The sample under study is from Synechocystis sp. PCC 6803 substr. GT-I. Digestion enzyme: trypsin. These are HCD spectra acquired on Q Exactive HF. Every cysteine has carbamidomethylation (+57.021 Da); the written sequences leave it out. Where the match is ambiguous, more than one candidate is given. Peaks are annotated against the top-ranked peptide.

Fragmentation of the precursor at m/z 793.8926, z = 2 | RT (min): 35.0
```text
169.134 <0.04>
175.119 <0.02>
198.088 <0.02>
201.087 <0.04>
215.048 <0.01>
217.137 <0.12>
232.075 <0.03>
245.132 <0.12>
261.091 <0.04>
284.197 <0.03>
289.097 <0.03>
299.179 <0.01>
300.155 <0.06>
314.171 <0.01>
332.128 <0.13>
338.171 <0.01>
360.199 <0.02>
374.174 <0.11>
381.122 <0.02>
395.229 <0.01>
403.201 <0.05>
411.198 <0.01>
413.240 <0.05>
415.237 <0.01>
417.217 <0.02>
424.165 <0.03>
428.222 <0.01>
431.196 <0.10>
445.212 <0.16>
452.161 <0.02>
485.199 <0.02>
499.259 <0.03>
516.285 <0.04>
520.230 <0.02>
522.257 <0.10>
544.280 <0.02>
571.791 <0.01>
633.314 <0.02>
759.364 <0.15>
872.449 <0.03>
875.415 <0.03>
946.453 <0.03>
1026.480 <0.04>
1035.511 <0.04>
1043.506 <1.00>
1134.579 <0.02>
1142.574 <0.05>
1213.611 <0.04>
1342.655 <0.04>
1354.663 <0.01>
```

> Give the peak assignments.
175.119 [y_1 +R]; 360.199 [y_3 +GQ]; 520.230 [y_4 +C]; 633.314 [y_5 +L]; 875.415 [y_7 +NQ]; 946.453 [y_8 +A]; 1043.506 [y_9 +P]; 522.257 [y_9²⁺]; 1142.574 [y_10 +V]; 571.791 [y_10²⁺]; 1213.611 [y_11 +A]; 1342.655 [y_12 +E]; 245.132 [b_2 +IM]; 374.174 [b_3 +E]; 445.212 [b_4 +A]; 544.280 [b_5 +V]; 1026.480 [y_9-NH3]; 217.137 [a_2]; 417.217 [a_4]; 516.285 [a_5]; 201.087 [int EA]; 261.091 [int ME]; 300.155 [int EAV]; 332.128 [int MEA]; 411.198 [int PANQ]; 431.196 [int MEAV]

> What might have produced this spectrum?
* IMEAVPANQLCGQR | firm, 99%

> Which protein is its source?
Slr1259 protein (slr1259, P73799), residues 215 to 228.